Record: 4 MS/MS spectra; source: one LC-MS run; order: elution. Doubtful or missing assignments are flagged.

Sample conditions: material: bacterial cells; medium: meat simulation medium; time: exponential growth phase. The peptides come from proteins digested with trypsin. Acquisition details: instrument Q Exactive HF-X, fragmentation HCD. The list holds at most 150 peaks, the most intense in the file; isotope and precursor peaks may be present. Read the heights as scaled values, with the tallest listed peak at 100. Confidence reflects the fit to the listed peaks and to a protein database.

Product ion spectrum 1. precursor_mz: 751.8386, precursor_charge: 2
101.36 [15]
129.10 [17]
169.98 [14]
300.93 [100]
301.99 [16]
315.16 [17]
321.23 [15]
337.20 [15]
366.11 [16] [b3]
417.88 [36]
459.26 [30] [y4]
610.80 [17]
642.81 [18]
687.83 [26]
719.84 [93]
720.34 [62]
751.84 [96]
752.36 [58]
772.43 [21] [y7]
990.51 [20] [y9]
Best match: SMM(ox)M(ox)SMGQKPSQK [toss-up]; or SM(ox)MM(ox)SMGQKPSQK [long shot]
The fragments leave the site open.

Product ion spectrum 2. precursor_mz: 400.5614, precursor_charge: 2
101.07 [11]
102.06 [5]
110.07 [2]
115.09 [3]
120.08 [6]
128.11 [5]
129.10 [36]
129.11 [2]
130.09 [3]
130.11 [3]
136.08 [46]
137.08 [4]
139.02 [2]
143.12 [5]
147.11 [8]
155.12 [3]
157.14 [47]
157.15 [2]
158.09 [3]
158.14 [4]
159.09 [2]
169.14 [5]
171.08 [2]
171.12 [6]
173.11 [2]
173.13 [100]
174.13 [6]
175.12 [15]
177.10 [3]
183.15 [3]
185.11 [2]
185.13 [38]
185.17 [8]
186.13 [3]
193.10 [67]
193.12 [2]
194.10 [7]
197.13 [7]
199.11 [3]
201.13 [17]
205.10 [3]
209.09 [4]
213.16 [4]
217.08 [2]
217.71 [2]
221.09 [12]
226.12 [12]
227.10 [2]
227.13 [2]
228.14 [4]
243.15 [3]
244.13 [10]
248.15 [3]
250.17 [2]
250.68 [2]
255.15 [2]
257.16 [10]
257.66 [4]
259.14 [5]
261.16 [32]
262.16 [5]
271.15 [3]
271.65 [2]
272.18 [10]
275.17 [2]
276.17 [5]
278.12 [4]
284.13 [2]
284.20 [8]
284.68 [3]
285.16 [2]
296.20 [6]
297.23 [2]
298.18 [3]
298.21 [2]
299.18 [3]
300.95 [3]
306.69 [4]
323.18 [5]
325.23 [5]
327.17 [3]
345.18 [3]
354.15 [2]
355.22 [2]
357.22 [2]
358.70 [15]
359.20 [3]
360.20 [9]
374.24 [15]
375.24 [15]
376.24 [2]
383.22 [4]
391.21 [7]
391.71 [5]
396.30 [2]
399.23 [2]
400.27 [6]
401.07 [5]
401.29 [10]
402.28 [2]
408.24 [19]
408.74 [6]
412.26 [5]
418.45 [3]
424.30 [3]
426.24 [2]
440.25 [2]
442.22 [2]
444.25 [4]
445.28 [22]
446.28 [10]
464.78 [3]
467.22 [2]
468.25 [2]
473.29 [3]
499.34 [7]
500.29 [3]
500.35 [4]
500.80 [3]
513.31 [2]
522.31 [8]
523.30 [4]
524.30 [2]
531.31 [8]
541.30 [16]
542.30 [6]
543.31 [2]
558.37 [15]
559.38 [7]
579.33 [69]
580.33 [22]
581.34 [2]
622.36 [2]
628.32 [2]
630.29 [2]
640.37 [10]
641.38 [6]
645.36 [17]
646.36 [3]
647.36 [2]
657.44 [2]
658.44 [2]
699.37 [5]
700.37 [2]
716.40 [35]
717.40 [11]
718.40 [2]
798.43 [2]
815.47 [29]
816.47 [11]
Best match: not identified

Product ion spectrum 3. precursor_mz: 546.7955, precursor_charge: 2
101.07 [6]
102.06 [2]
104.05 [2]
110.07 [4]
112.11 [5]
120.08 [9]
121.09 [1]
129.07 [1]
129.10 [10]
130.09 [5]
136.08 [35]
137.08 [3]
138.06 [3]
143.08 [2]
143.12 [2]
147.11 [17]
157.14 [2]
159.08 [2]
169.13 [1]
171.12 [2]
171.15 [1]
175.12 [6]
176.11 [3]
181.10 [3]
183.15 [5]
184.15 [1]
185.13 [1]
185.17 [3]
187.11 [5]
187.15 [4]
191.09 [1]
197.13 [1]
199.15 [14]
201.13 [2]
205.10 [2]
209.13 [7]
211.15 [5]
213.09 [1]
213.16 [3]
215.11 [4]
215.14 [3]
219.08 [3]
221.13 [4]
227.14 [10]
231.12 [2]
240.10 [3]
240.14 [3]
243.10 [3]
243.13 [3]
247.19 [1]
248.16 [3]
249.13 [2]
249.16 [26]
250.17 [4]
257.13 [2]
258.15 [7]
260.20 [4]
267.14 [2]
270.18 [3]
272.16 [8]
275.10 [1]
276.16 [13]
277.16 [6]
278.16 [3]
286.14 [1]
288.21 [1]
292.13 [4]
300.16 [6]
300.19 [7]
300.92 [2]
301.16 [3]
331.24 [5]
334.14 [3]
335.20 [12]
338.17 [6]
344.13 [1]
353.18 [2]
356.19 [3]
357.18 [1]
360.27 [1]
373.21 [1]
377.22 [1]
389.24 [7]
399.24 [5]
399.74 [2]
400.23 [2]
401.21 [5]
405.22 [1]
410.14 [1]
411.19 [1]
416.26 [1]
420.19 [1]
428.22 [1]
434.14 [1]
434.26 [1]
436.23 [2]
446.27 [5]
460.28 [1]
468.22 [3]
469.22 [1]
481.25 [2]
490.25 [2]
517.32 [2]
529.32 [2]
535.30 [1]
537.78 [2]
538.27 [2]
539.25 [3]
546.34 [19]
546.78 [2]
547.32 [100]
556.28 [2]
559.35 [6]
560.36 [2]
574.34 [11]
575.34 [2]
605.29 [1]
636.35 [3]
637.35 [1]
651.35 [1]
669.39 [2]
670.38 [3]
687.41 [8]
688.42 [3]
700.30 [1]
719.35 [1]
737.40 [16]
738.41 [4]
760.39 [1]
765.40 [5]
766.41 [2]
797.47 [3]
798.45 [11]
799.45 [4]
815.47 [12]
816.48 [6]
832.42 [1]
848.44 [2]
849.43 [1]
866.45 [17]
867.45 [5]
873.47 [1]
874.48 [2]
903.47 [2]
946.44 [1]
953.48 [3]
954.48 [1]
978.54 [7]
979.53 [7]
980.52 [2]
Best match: not identified

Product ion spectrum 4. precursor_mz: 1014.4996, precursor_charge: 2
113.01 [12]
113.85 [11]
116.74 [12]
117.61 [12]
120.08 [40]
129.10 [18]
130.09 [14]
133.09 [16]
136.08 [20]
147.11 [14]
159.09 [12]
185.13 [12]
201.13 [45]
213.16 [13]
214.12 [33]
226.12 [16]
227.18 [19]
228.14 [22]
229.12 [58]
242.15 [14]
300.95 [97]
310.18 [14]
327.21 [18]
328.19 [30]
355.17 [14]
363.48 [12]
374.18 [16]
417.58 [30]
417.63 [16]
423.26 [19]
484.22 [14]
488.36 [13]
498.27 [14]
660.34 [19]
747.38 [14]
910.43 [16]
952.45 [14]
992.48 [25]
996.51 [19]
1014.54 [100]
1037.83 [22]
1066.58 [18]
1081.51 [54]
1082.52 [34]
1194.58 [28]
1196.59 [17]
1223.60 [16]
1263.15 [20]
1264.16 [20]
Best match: none found